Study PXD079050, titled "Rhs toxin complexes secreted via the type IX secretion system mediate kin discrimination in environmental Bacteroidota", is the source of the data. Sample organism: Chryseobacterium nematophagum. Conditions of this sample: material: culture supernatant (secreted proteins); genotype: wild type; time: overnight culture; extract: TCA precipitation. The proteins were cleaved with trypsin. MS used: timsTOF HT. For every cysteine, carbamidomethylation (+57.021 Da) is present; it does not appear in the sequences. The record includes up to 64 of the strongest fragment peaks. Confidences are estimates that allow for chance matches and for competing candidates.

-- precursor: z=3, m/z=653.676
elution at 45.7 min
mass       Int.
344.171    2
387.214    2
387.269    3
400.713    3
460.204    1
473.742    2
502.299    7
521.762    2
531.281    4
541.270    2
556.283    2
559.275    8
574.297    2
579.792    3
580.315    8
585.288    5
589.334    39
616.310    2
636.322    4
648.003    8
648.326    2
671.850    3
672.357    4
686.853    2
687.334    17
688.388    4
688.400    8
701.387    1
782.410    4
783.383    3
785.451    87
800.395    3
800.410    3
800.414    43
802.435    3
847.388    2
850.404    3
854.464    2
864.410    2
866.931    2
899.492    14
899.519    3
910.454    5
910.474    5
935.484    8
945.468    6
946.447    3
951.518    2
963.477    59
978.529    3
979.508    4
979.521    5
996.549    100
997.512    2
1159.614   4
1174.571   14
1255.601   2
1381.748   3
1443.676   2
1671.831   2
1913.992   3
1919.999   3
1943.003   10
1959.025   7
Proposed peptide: SKDEVQLYPNPVSDVLR, probability 99%
Mods: none; Calculated mass: 1958.0109 Da; Intensity explained: 83%; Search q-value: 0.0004; Precursor neutral mass: 1958.006 Da; Termini: one end was not made by the enzyme; Residues whose order the peaks leave open: S1-E4, L16-R17
Marked peaks: 344.171: b6(2+); 387.269: y3; 400.713: b7(2+); 460.204: b4; 502.299: y4; 521.762: b9-H2O(2+); 531.281: a5; 541.270: b5-H2O; 559.275: b5; 580.315: y10(2+); 589.334: y5; 636.322: b11(2+); 648.003: parent-NH3(3+); 687.334: b6; 688.400: y6; 782.410: b7-H2O; 783.383: b7-NH3; 785.451: y7; 800.414: b7; 899.492: y8; 935.484: a8; 945.468: b8-H2O; 946.447: b8-NH3; 963.477: b8; 978.529: y9-H2O; 979.521: y9-NH3; 996.549: y9; 1159.614: y10; 1174.571: b10; 1671.831: b15; 1959.025: parent